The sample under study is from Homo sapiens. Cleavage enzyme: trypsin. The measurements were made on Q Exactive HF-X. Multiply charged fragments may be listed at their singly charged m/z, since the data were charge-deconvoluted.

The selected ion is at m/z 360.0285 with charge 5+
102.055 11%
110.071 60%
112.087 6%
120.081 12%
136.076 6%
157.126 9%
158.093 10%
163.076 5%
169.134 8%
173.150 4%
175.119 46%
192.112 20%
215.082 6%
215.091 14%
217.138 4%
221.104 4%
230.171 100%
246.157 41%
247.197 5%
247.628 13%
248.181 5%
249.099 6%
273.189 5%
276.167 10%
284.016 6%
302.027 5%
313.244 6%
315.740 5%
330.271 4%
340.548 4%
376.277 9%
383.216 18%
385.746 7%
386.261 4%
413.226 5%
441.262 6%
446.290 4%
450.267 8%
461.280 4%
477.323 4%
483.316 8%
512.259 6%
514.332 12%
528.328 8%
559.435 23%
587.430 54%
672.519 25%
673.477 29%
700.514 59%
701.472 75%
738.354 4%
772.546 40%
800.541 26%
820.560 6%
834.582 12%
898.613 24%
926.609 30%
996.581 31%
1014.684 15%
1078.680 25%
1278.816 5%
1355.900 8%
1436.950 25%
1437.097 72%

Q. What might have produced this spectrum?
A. (+229.16)-K(+229.16)NVPEK(+229.16)HTR [0.99]

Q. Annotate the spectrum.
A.
- 175.12: y1
- 276.17: y2
- 413.23: y3
- 385.75: y4++
- 450.27: y5++
- 996.58: y6
- 587.43: b1
- 701.47: b2
- 800.54: b3
- 158.09: y1-NH3
- 441.26: y5-H2O++
- 559.44: a1
- 673.48: a2
- 772.55: a3
- 102.06: E immonium
- 110.07: H immonium
- 112.09: R-NH3 immonium
- 230.17: intact tag

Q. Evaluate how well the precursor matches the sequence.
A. Taking 360.0280 as the calculated m/z, the error equals +1.4 ppm.

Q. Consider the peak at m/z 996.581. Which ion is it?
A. At m/z 996.581 the ion is y6, which denotes the last 6 residues (PEKHTR), charge 1+.

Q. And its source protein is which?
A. AF4/FMR2 family member 4 (AFF4, Q9UHB7), residues 742 to 750.

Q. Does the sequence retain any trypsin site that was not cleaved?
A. 2, namely after K1 and K6.